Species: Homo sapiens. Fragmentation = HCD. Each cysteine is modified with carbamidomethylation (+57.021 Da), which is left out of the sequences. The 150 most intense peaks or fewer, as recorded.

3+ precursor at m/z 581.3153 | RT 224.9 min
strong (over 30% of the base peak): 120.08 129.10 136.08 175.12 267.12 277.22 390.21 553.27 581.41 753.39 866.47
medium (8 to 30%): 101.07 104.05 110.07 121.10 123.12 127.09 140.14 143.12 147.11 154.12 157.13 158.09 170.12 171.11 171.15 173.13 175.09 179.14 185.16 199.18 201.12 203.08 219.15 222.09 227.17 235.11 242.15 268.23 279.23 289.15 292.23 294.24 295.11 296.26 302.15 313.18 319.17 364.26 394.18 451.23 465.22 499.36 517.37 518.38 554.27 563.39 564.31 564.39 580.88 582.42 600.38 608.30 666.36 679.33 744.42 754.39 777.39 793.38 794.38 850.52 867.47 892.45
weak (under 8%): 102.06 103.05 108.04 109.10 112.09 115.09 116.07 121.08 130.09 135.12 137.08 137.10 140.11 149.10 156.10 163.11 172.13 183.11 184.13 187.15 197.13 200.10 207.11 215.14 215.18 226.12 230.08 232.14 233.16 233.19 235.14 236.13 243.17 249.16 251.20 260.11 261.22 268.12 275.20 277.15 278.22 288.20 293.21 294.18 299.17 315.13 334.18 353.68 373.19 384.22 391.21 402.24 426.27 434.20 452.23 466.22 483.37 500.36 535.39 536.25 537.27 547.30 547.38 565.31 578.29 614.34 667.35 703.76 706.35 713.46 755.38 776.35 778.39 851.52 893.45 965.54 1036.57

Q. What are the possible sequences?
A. MYVAIQAVLSLYASGR - 99%

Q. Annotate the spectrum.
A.
mz,ion
101.07,imm(Q)
104.05,imm(M)
112.09,imm(R-NH3)
136.08,imm(Y)
137.08,imm(Y) 13C
158.09,y1-NH3
175.12,y1
232.14,y2
267.12,a2
268.12,a2 13C
295.11,b2
299.17,int QAV
302.15,y3-NH3
313.18,int AIQ
319.17,y3
334.18,int YVA
373.19,y4-NH3
384.22,int AIQA
390.21,y4
394.18,b3
465.22,b4
466.22,b4 13C
536.25,y5-NH3
553.27,y5
554.27,y5 13C
578.29,b5
666.36,y6
706.35,b6
753.39,y7
754.39,y7 13C
777.39,b7
778.39,b7 13C
866.47,y8
867.47,y8 13C
965.54,y9
1036.57,y10